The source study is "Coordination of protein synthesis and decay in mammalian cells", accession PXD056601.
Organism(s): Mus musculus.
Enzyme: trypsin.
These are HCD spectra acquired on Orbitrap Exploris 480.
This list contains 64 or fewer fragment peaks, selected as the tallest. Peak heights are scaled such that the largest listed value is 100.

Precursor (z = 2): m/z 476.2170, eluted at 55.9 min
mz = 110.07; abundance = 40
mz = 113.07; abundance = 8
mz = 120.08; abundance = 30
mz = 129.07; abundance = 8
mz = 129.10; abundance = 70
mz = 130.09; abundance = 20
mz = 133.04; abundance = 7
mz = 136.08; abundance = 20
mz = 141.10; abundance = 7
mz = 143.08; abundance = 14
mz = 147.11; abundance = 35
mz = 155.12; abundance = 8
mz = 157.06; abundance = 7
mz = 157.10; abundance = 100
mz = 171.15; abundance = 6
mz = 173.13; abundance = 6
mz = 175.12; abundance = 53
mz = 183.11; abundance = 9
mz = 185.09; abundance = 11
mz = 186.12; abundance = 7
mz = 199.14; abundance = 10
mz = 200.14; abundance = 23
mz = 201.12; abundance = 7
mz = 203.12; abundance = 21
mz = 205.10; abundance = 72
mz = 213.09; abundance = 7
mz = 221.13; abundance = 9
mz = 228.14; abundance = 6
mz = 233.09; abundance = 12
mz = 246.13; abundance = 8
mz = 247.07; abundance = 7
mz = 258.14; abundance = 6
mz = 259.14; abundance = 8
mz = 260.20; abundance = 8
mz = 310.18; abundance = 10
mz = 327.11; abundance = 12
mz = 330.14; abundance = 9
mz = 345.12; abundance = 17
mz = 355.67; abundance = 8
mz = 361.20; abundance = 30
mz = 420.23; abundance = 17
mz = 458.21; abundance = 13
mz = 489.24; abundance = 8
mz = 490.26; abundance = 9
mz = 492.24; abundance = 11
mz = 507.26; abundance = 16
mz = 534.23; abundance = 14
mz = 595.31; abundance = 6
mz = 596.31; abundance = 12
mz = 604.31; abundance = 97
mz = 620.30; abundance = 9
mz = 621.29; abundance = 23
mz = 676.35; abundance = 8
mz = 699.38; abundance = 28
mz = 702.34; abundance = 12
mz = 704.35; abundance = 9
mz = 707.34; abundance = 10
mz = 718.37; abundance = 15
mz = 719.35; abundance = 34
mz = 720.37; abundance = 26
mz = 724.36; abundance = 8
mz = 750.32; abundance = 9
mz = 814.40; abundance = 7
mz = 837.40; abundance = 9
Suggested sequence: TMDPSC[Carbamidomethyl]LK
Certainty: 0.99
Lower-ranked matches: none found
Molecular formula: C38H66N10O14S2; Monoisotopic mass: 950.4201 Da; Precursor mass error: -0.7 ppm; Organism: Mus musculus; Precursor neutral mass: 950.419 Da; Order taken from the database: T1-M2
Peaks accounted for:
y5 604.31
a2 205.10
y1-18 129.10
y1 147.11
y1-17 130.09
int PSC[Carbamidomethyl] 345.12
y3 420.23
y4 507.26
int PSC[Carbamidomethyl]L 458.21
b2 233.09
int PSC[Carbamidomethyl]-18 327.11
y4-18 489.24
y2 260.20
imm(C(cam)) 133.04